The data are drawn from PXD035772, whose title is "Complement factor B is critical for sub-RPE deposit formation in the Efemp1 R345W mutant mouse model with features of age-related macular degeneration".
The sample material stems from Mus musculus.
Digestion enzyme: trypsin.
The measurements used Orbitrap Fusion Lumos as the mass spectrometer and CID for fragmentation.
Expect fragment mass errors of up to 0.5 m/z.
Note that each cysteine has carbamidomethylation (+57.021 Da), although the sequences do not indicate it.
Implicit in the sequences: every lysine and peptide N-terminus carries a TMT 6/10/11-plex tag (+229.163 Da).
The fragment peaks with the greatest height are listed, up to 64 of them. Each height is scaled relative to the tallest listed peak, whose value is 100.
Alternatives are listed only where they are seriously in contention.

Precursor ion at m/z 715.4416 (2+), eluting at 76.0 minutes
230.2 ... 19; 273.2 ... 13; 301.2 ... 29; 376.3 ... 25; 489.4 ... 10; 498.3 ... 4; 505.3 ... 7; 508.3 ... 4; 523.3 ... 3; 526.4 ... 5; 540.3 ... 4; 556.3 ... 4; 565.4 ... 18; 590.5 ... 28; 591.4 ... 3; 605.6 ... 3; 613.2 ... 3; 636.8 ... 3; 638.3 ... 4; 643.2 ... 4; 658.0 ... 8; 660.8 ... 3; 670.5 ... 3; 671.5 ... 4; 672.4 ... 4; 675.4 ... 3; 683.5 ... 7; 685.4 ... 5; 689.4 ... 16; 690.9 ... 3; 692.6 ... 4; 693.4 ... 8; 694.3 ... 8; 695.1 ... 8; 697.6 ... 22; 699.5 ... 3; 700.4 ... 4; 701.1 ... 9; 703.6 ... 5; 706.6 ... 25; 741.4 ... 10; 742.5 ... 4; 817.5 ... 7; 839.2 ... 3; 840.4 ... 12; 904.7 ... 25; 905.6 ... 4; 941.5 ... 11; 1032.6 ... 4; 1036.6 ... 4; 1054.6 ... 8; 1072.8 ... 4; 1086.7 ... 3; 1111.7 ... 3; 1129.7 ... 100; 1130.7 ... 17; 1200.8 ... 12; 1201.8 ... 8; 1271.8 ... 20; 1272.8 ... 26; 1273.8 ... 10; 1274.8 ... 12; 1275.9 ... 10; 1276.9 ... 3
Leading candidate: APQSQVTLK - near certain, 99%
Modified residues: only the fixed ones | Elemental formula: C58[13C]8H114N14[15N]2O18 | Error: -1.4 ppm | Precursor neutral mass: 1428.869 Da | Order not fixed by the main ion series: none
Fragment annotation: 273.2 = a1, 301.2 = b1, 376.3 = y1, 489.4 = y2, 498.3 = a3, 508.3 = b3-H2O, 526.4 = b3, 565.4 = y8^2, 590.5 = y3, 591.4 = y3 isotope, 671.5 = y4-H2O, 672.4 = y4-NH3, 689.4 = y4, 706.6 = precursor-H2O^2, 741.4 = b5, 742.5 = b5 isotope, 817.5 = y5, 840.4 = b6, 904.7 = y6, 905.6 = y6 isotope, 941.5 = b7, 1032.6 = y7, 1036.6 = b8-H2O, 1054.6 = b8, 1111.7 = y8-H2O, 1129.7 = y8, 1130.7 = y8 isotope